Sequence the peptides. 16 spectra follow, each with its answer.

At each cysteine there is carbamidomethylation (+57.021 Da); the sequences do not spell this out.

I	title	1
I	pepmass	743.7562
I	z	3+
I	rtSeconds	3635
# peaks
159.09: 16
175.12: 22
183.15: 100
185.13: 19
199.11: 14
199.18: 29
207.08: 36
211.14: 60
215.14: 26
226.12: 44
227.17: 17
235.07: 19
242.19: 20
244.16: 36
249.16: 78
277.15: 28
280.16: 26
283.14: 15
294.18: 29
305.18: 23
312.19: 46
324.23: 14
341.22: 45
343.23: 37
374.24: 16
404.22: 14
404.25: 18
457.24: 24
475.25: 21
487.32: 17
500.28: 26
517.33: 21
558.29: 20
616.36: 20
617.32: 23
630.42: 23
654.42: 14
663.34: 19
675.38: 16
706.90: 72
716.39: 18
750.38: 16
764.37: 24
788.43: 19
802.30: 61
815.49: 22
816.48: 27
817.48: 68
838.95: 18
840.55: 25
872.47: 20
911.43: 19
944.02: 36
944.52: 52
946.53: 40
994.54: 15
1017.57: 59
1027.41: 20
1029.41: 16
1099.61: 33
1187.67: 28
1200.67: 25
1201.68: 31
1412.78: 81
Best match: KLTPITYPQGLAMAKEIGAVK (prob. 99%)
Modifications: none
Bond coverage: 13 of 20
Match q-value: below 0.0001
What each peak is:
- y4, 374.24
- y5, 487.32
- y5++, 244.16
- y6, 616.36
- y8, 815.49
- y9, 946.53
- y10, 1017.57
- y12, 1187.67
- y14, 1412.78
- y14++, 706.90
- y15++, 788.43
- y16++, 838.95
- y18++, 944.02
- y19++, 994.54
- b2, 242.19
- b3, 343.23
- b6, 654.42
- b7, 817.48
- b10, 1099.61
- y10-H2O++, 500.28
- int(PQG), 283.14
- int(LTP-H2O), 294.18
- int(LTP), 312.19
- int(IGAV), 341.22
- int(PITY), 475.25
- y18++ 13C, 944.52

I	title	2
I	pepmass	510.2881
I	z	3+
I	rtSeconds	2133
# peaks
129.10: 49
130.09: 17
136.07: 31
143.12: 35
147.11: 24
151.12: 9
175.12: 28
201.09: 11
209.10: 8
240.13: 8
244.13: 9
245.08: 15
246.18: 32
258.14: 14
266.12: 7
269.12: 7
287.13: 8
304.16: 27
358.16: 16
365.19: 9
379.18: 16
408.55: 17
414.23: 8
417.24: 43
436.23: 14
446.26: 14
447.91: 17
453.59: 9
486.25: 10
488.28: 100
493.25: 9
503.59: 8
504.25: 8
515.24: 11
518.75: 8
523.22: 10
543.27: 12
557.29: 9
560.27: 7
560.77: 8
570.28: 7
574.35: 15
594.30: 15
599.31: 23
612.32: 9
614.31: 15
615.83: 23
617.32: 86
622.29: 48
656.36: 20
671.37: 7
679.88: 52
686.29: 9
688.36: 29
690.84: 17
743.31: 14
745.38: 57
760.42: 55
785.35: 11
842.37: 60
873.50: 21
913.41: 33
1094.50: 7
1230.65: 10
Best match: AVKDELLGEKAEVK (prob. 99%)
Modifications: none
Bond coverage: 10 of 13
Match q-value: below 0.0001
What each peak is:
- y1, 147.11
- y2, 246.18
- y4, 446.26
- y5, 574.35
- y7, 760.42
- y8, 873.50
- y11, 1230.65
- y11++, 615.83
- y12++, 679.88
- y12+++, 453.59
- b4, 414.23
- b5, 543.27
- b6, 656.36
- y1-H2O, 129.10
- y1-NH3, 130.09
- y12-NH3++, 671.37
- a2, 143.12
- int(DEL), 358.16
- int(KDEL), 486.25

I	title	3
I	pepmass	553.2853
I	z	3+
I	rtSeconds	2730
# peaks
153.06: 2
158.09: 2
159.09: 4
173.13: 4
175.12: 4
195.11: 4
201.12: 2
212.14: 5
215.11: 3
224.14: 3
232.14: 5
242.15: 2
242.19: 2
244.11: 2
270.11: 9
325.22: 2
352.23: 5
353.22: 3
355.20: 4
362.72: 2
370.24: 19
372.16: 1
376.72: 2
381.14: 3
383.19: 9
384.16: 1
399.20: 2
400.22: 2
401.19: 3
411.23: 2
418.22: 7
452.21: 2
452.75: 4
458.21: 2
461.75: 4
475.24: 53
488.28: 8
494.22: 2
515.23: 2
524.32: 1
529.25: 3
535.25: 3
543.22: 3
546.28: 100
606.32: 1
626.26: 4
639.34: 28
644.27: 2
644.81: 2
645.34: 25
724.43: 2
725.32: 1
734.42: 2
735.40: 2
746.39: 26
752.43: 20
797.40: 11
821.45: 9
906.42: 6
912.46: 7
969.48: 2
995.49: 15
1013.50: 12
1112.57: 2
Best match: KLQPGDLCTVAGWGR (prob. 99%)
Modifications: only the fixed ones
Bond coverage: 12 of 14
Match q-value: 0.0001
What each peak is:
- y1, 175.12
- y2, 232.14
- y3, 418.22
- y4, 475.24
- y5, 546.28
- y6, 645.34
- y7, 746.39
- y8, 906.42
- y12++, 644.81
- b2, 242.19
- b3, 370.24
- b5, 524.32
- b6, 639.34
- b7, 752.43
- b7++, 376.72
- b8, 912.46
- b9, 1013.50
- b10, 1112.57
- y1-NH3, 158.09
- y2-NH3, 215.11
- y3-NH3, 401.19
- y4-NH3, 458.21
- y5-NH3, 529.25
- b3-H2O, 352.23
- b3-NH3, 353.22
- b7-H2O, 734.42
- b7-NH3, 735.40
- b9-H2O, 995.49
- a7, 724.43
- int(TV-CO), 173.13
- int(TV), 201.12
- int(LQ), 242.15
- int(GW), 244.11
- int(PGD), 270.11
- int(AGWG), 372.16
- int(PGDL), 383.19
- int(PGDLC), 543.22
- int(PGDLCT), 644.27
- immonium W, 159.09

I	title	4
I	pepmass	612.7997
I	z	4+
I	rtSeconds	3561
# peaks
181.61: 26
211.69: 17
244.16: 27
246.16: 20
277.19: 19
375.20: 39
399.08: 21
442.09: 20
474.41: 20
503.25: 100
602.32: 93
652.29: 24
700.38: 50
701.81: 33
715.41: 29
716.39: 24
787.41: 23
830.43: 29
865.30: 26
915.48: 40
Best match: KLETDISQIQGEM(ox)EDIVQEAR (prob. 90%)
Modifications: oxidation on M13
Bond coverage: 9 of 20
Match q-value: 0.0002
What each peak is:
- y2, 246.16
- y3, 375.20
- y4, 503.25
- y5, 602.32
- y6, 715.41
- y7, 830.43
- b6, 700.38
- b7, 787.41
- b8, 915.48
- y12-H2O++, 701.81

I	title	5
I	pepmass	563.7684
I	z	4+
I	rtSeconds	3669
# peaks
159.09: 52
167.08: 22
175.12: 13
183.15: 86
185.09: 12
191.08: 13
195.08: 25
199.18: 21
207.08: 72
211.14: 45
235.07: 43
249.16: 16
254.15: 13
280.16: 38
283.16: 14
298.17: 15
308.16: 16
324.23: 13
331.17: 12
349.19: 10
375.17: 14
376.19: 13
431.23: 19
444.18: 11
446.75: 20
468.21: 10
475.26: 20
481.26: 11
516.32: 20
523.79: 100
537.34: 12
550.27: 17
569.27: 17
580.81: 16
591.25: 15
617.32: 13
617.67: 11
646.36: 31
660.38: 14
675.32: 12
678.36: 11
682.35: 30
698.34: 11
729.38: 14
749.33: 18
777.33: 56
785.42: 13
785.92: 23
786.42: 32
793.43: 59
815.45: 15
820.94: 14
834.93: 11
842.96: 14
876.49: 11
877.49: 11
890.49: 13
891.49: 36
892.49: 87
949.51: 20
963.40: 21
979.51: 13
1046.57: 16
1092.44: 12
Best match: DGDRFWWENPGVFSKQQR (prob. 99%)
Modifications: none
Bond coverage: 13 of 17
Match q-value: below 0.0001
What each peak is:
- y1, 175.12
- y3, 431.23
- y4++, 280.16
- y5, 646.36
- y6, 793.43
- y7, 892.49
- y7++, 446.75
- y8, 949.51
- y8++, 475.26
- y9, 1046.57
- y9++, 523.79
- y10++, 580.81
- b4, 444.18
- b5, 591.25
- b6, 777.33
- b7, 963.40
- b8, 1092.44
- a6, 749.33
- int(PGV), 254.15
- immonium W, 159.09

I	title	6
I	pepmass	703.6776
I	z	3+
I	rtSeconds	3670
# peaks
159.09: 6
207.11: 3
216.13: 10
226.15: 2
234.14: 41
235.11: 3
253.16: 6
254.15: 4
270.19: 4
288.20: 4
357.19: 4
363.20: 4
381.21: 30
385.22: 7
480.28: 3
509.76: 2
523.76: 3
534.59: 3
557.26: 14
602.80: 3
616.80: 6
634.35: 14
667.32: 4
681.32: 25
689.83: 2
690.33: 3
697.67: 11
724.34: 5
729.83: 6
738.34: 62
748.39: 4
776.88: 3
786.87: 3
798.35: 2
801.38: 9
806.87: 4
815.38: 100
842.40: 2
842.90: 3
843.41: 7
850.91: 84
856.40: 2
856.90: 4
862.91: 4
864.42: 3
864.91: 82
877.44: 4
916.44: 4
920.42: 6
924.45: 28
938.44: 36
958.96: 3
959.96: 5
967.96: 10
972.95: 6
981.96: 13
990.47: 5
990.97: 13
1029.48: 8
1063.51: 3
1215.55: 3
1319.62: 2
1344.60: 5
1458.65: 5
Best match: LRDGDRFWWENPGVFSK (prob. 99%)
Modifications: none
Bond coverage: 13 of 16
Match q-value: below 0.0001
What each peak is:
- y2, 234.14
- y3, 381.21
- y4, 480.28
- y6, 634.35
- y7, 748.39
- y8, 877.44
- y9, 1063.51
- y12++, 776.88
- y14++, 862.91
- y15++, 920.42
- b2, 270.19
- b3, 385.22
- b5, 557.26
- b6++, 357.19
- b8++, 523.76
- b9++, 616.80
- b10++, 681.32
- b11++, 738.34
- b12++, 786.87
- b13++, 815.38
- b14++, 864.91
- b15++, 938.44
- b16++, 981.96
- y2-H2O, 216.13
- y3-H2O, 363.20
- y11-H2O++, 689.83
- b2-NH3, 253.16
- b7-NH3, 843.41
- b8-NH3, 1029.48
- b9-NH3, 1215.55
- b10-NH3, 1344.60
- b11-NH3, 1458.65
- b11-NH3++, 729.83
- b13-NH3++, 806.87
- b14-NH3++, 856.40
- b16-H2O++, 972.95
- precursor-H2O+++, 697.67
- int(FS-CO), 207.11
- int(FS), 235.11
- int(PGV), 254.15
- immonium W, 159.09
- y11-H2O++ 13C, 690.33
- b14-NH3++ 13C, 856.90

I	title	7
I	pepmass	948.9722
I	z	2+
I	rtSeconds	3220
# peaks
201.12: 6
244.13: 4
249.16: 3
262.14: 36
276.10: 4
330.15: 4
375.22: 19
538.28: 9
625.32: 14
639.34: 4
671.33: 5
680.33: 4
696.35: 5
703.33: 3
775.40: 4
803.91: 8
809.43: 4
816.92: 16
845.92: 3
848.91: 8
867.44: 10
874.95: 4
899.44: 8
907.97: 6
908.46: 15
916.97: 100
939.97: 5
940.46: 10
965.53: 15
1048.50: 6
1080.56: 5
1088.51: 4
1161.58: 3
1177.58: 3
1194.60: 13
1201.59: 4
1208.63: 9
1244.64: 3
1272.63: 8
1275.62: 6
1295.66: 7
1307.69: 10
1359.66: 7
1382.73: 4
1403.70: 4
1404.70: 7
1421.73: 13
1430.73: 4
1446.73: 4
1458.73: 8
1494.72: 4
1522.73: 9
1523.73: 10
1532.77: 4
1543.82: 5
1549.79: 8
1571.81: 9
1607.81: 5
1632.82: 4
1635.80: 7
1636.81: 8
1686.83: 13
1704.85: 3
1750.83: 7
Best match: VTM(ox)QNLNDRLASYLDK (prob. 99%)
Modifications: oxidation on M3
Bond coverage: 15 of 15
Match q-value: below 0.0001
What each peak is:
- y2, 262.14
- y3, 375.22
- y4, 538.28
- y5, 625.32
- y6, 696.35
- y7, 809.43
- y8, 965.53
- y9, 1080.56
- y10, 1194.60
- y11, 1307.69
- y12, 1421.73
- y13, 1549.79
- y13++, 775.40
- y14++, 848.91
- y15++, 899.44
- b2, 201.12
- b6, 703.33
- b9, 1088.51
- b10, 1201.59
- b11, 1272.63
- b12, 1359.66
- b12++, 680.33
- b13, 1522.73
- b14, 1635.80
- b15, 1750.83
- y2-H2O, 244.13
- y10-NH3, 1177.58
- y12-NH3, 1404.70
- y13-NH3, 1532.77
- y14-CH4SO, 1632.82
- y14-CH4SO++, 816.92
- y15-CH4SO++, 867.44
- b3-H2O, 330.15
- b11-CH4SO, 1208.63
- b12-CH4SO, 1295.66
- b12-H2O++, 671.33
- b13-CH4SO, 1458.73
- b14-CH4SO, 1571.81
- b15-CH4SO, 1686.83
- a11, 1244.64
- a13, 1494.72
- a14, 1607.81
- precursor-CH4SO++, 916.97
- precursor-H2O++, 939.97
- precursor-NH3++, 940.46
- int(M(ox)Q), 276.10
- b13 13C, 1523.73
- b14 13C, 1636.81

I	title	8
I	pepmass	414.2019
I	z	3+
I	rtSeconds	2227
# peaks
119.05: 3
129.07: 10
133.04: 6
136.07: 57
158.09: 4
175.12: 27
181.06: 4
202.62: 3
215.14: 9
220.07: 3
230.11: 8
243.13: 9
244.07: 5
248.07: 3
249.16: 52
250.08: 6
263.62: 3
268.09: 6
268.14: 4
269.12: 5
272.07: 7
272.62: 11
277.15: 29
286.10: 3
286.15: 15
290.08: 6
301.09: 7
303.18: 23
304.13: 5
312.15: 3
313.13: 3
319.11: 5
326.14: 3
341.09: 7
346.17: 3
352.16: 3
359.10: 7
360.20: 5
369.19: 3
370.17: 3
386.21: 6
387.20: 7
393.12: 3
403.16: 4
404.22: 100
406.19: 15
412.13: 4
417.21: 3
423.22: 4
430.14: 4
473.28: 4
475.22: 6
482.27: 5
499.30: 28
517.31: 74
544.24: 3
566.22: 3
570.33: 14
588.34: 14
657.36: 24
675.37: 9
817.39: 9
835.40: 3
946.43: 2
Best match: YLECSALTQR (prob. 99%)
Modifications: only the fixed ones
Bond coverage: 8 of 9
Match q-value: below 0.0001
What each peak is:
- y1, 175.12
- y2, 303.18
- y3, 404.22
- y3++, 202.62
- y4, 517.31
- y5, 588.34
- y6, 675.37
- y7, 835.40
- b2, 277.15
- b3, 406.19
- b4, 566.22
- y1-NH3, 158.09
- y2-NH3, 286.15
- y3-H2O, 386.21
- y3-NH3, 387.20
- y4-H2O, 499.30
- y5-H2O, 570.33
- y6-H2O, 657.36
- y7-H2O, 817.39
- y8-H2O, 946.43
- a2, 249.16
- int(LT), 215.14
- int(CS-CO), 220.07
- int(TQ), 230.11
- int(LE), 243.13
- int(CS), 248.07
- int(EC-H2O), 272.07
- int(EC), 290.08
- int(CSA-H2O), 301.09
- int(CSA), 319.11
- int(LEC), 403.16
- immonium C(cam), 133.04
- immonium Y, 136.07

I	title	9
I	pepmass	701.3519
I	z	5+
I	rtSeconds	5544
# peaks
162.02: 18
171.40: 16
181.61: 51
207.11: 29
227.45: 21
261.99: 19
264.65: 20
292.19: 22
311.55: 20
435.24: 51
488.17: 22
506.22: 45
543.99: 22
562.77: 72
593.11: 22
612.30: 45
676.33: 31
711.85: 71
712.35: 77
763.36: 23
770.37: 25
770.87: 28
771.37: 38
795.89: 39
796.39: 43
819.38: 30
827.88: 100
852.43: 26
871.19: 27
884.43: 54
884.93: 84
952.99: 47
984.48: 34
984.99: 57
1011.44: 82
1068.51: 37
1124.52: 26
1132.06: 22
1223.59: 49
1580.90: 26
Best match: FSADKVDTM(ox)IVQAISLLDDLDKELNNYIM(ox)R (prob. 90%)
Modifications: oxidation on M9 and oxidation on M29
Bond coverage: 13 of 29
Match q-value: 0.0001
What each peak is:
- y3, 435.24
- y5, 712.35
- y8, 1068.51
- y12++, 770.37
- y13++, 827.88
- y14++, 884.43
- y16++, 984.48
- b7, 763.36
- b9, 1011.44
- b9++, 506.22
- b10, 1124.52
- b10++, 562.77
- b11, 1223.59
- b11++, 612.30
- b12++, 676.33
- b13++, 711.85
- y13-CH4SO++, 795.89
- y13-NH3++, 819.38
- y14-CH4SO++, 852.43
- y19-NH3++, 1132.06
- a2, 207.11
- y12++ 13C, 770.87
- y12++ 13C2, 771.37
- y13-CH4SO++ 13C, 796.39
- y14++ 13C, 884.93
- y16++ 13C, 984.99

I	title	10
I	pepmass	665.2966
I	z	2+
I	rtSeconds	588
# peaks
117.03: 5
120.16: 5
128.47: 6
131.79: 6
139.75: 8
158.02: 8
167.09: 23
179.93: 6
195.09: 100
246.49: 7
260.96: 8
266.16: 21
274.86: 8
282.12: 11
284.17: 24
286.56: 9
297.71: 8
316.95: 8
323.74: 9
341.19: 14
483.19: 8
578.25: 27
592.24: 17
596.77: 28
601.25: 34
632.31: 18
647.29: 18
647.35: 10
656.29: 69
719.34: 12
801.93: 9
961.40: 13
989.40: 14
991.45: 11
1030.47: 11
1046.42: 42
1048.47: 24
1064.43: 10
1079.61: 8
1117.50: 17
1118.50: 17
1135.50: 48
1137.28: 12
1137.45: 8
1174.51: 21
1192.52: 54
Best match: HGSGSGQSSGFGHK (prob. 99%)
Modifications: none
Bond coverage: 10 of 13
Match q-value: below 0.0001
What each peak is:
- y2, 284.17
- y3, 341.19
- y6, 632.31
- y7, 719.34
- y10, 991.45
- y11, 1048.47
- y12, 1135.50
- y13, 1192.52
- y13++, 596.77
- b2, 195.09
- b3, 282.12
- b6, 483.19
- b11, 989.40
- b12, 1046.42
- b13++, 592.24
- y2-H2O, 266.16
- y11-H2O, 1030.47
- y12-H2O, 1117.50
- y13-H2O, 1174.51
- a2, 167.09
- a11, 961.40
- precursor-H2O++, 656.29
- y12-H2O 13C, 1118.50

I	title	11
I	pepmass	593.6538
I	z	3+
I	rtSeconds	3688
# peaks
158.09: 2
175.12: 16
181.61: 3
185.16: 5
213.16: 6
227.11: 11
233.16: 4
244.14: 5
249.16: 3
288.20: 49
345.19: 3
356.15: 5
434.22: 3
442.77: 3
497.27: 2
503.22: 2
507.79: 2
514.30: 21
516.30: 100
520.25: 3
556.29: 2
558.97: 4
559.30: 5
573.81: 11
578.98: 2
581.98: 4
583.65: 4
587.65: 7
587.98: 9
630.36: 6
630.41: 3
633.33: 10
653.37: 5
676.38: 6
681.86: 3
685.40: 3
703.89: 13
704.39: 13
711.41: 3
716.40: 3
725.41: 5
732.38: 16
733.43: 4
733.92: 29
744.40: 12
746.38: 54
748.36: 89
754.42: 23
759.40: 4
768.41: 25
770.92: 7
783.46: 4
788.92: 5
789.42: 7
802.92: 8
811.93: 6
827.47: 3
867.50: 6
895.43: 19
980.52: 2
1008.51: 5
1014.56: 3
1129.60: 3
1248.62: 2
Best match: SREFLDFLTRPELR (prob. 99%)
Modifications: none
Bond coverage: 11 of 13
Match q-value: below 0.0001
What each peak is:
- y1, 175.12
- y2, 288.20
- y4, 514.30
- y7++, 442.77
- y8++, 516.30
- y9++, 573.81
- y10++, 630.36
- y11++, 703.89
- y12++, 768.41
- b2, 244.14
- b4, 520.25
- b5, 633.33
- b6, 748.36
- b7, 895.43
- b8, 1008.51
- b11++, 681.86
- b12++, 746.38
- b13++, 802.92
- y1-NH3, 158.09
- y4-NH3, 497.27
- y5-NH3, 653.37
- y6-NH3, 754.42
- y7-NH3, 867.50
- y8-NH3, 1014.56
- y8-NH3++, 507.79
- y9-NH3, 1129.60
- y12-H2O++, 759.40
- b2-NH3, 227.11
- b3-NH3, 356.15
- b4-NH3, 503.22
- b10-NH3, 1248.62
- a3, 345.19
- precursor-H2O+++, 587.65
- precursor-NH3+++, 587.98
- y11++ 13C, 704.39

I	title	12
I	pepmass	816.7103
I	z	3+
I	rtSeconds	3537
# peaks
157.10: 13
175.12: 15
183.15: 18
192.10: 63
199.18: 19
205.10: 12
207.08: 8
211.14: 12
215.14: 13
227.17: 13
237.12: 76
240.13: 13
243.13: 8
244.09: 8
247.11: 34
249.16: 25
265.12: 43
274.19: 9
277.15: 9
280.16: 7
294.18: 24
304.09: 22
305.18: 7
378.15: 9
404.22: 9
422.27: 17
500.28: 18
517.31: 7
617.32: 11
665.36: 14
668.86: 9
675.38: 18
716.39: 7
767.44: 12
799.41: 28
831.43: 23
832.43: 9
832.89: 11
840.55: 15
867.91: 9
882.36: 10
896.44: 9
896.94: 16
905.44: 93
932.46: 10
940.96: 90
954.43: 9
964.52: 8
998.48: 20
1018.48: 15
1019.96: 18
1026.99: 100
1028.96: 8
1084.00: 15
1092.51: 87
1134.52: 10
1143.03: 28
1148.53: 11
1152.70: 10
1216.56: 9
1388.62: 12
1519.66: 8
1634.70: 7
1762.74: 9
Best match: YTMGDAPDFDRSQWLNEKFK (prob. 99%)
Modifications: none
Bond coverage: 11 of 19
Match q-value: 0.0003
What each peak is:
- y2, 294.18
- y3, 422.27
- y5, 665.36
- y7, 964.52
- y12++, 799.41
- y14++, 905.44
- y15++, 940.96
- y16++, 998.48
- y17++, 1026.99
- y18++, 1092.51
- y19++, 1143.03
- b2, 265.12
- y2-NH3, 277.15
- y14-H2O++, 896.44
- y14-NH3++, 896.94
- y15-NH3++, 932.46
- y17-NH3++, 1018.48
- y18-NH3++, 1084.00
- y19-NH3++, 1134.52
- b2-H2O, 247.11
- b3-H2O, 378.15
- a2, 237.12
- int(NE), 244.09
- int(MGD), 304.09

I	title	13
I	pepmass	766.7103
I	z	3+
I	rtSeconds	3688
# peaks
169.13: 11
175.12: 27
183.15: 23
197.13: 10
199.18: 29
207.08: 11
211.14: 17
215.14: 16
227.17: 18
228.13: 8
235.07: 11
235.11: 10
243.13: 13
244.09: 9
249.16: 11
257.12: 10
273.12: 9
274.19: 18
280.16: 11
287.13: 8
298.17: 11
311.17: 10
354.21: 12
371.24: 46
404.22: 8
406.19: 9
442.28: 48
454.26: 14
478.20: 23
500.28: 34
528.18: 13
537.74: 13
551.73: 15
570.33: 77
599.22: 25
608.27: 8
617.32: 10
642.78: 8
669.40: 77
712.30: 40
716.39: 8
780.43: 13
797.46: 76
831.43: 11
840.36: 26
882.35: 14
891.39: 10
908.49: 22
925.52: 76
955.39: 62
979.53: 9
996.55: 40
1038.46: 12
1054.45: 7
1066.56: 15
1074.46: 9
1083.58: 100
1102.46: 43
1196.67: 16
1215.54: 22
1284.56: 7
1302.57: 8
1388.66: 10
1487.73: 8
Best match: DM(ox)HQALQDFLSAQQVQAPVR (prob. 99%)
Modifications: oxidation on M2
Bond coverage: 16 of 19
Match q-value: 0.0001
What each peak is:
- y1, 175.12
- y2, 274.19
- y3, 371.24
- y4, 442.28
- y5, 570.33
- y6, 669.40
- y7, 797.46
- y8, 925.52
- y9, 996.55
- y10, 1083.58
- y11, 1196.67
- b4, 528.18
- b5, 599.22
- b6, 712.30
- b7, 840.36
- b8, 955.39
- b8++, 478.20
- b9, 1102.46
- b9++, 551.73
- b10, 1215.54
- b10++, 608.27
- b11, 1302.57
- y3-NH3, 354.21
- y7-NH3, 780.43
- y8-NH3, 908.49
- y9-NH3, 979.53
- y10-NH3, 1066.56
- b8-CH4SO, 891.39
- b9-CH4SO, 1038.46
- b11-H2O, 1284.56
- b11-H2O++, 642.78
- a2, 235.07
- a9, 1074.46
- int(PV-CO), 169.13
- int(PV), 197.13
- int(QV), 228.13
- int(QD), 244.09
- int(QQ), 257.12
- int(SAQ), 287.13

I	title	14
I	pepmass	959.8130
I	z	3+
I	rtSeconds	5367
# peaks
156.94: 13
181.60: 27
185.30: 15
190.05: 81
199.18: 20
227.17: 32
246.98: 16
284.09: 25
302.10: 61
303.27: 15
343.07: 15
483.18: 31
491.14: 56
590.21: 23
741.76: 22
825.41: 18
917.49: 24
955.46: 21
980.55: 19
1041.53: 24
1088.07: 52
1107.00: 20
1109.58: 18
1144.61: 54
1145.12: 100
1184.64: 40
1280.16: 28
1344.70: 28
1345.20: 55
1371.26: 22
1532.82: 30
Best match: (ac)-M(ox)EGDVLDTLEALGYKGPLLEEQALSK (prob. 90%)
Modifications: acetylation on the N-terminus and oxidation on M1
Bond coverage: 7 of 25
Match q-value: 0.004
What each peak is:
- y8, 917.49
- y11, 1184.64
- y14, 1532.82
- y20++, 1088.07
- y21++, 1144.61
- y25++, 1344.70
- b1, 190.05
- b4, 491.14
- b5, 590.21
- int(LL-CO), 199.18
- int(LL), 227.17
- int(EGD-H2O), 284.09
- int(EGD), 302.10
- y21++ 13C, 1145.12
- y25++ 13C, 1345.20

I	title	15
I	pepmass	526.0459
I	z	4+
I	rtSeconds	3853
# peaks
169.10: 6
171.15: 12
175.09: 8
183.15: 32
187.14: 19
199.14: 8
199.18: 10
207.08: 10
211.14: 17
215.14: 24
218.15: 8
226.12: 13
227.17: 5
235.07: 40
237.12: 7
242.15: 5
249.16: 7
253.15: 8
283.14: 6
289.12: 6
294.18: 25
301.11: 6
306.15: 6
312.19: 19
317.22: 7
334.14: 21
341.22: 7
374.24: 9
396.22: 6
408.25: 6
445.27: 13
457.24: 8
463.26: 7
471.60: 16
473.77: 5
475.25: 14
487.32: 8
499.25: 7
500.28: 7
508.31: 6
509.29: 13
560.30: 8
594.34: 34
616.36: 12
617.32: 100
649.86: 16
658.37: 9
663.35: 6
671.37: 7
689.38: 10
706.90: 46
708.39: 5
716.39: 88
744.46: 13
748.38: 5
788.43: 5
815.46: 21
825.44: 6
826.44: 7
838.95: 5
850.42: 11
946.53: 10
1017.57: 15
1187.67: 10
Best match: LTPITYPQGLAMAKEIGAVK (prob. 99%)
Modifications: none
Bond coverage: 15 of 19
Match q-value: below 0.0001
What each peak is:
- y3, 317.22
- y4, 374.24
- y5, 487.32
- y6, 616.36
- y7, 744.46
- y8++, 408.25
- y9, 946.53
- y9++, 473.77
- y10, 1017.57
- y10++, 509.29
- y12, 1187.67
- y12++, 594.34
- y13++, 658.37
- y14++, 706.90
- y14+++, 471.60
- y15++, 788.43
- y16++, 838.95
- b2, 215.14
- b3, 312.19
- b6, 689.38
- y10-H2O++, 500.28
- y13-NH3++, 649.86
- b3-H2O, 294.18
- b5-H2O, 508.31
- b6-H2O, 671.37
- a2, 187.14
- int(GLA), 242.15
- int(PQG), 283.14
- int(IGAV), 341.22
- int(PQGL), 396.22
- int(PITY), 475.25

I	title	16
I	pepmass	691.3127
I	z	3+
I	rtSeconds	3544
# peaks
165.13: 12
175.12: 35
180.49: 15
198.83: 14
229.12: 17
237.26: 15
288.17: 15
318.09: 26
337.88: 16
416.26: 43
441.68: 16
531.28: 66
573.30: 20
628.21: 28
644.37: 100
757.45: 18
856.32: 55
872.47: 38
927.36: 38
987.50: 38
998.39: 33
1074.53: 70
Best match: SHENCLDAASDDLLDLQR (prob. 99%)
Modifications: only the fixed ones
Bond coverage: 11 of 17
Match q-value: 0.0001
What each peak is:
- y1, 175.12
- y3, 416.26
- y4, 531.28
- y5, 644.37
- y6, 757.45
- y7, 872.47
- y8, 987.50
- y9, 1074.53
- y10++, 573.30
- b5, 628.21
- b7, 856.32
- b8, 927.36
- b9, 998.39
- int(LD), 229.12
- int(SDD), 318.09

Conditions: The sample was prepared from Mus musculus. The study asks how the Rac-GEF Tiam1 controls neutrophil adhesion, migration and effector responses. Proteins binding nucleotide-free GST-Rac1-G15A were pulled down from fMLP-stimulated wild type and Tiam1 knockout mouse neutrophils and identified by mass spectrometry. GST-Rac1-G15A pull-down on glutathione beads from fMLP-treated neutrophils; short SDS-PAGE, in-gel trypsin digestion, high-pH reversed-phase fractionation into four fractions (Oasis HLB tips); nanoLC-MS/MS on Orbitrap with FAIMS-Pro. Recorded for this sample: material: neutrophils; treatment: fMLP; bait GST-Rac1-G15A; extract: GST-Rac1-G15A pull-down, high-pH reversed-phase fractions. Proteins were proteolysed with trypsin. Spectra were acquired by HCD fragmentation; the instrument was Orbitrap Fusion Lumos.